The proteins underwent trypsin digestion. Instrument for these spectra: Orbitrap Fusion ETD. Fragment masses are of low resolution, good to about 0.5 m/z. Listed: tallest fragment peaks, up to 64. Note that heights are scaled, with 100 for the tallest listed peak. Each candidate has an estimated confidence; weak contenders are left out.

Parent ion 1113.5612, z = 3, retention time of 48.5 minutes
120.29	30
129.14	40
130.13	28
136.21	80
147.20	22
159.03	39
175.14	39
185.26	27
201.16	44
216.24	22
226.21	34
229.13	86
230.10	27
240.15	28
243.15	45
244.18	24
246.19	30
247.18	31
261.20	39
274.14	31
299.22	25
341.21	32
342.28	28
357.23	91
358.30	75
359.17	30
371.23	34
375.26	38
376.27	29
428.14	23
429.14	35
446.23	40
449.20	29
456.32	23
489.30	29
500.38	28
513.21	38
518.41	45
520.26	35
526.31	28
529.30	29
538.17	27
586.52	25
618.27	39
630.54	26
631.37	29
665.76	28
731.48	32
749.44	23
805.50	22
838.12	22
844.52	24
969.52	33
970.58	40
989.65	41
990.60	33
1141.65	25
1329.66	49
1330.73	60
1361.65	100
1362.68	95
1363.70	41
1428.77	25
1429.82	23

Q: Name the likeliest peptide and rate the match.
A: VEQYPYNATTNQQFILVSTGDGYYKIVAR
Estimated confidence: firm, 99%

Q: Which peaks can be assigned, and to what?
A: 175.14 is y1; 246.19 is y2; 586.52 is y5; 749.44 is y6; 375.26 is y6 2+; 969.52 is y8; 1141.65 is y10; 1329.66 is y12; 1428.77 is y13; 1361.65 is y24 2+; 229.13 is b2; 357.23 is b3; 520.26 is b4; 731.48 is y6-H2O; 201.16 is a2; 120.29 is imm(F); 136.21 is imm(Y); 1429.82 is y13 iso1

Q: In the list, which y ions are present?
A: y1, y2, y5, y6, y8, y10, y12, y13 and y24.

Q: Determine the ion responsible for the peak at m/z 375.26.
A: At m/z 375.26: y6 2+, corresponding to the last 6 residues (YKIVAR), charge 2+.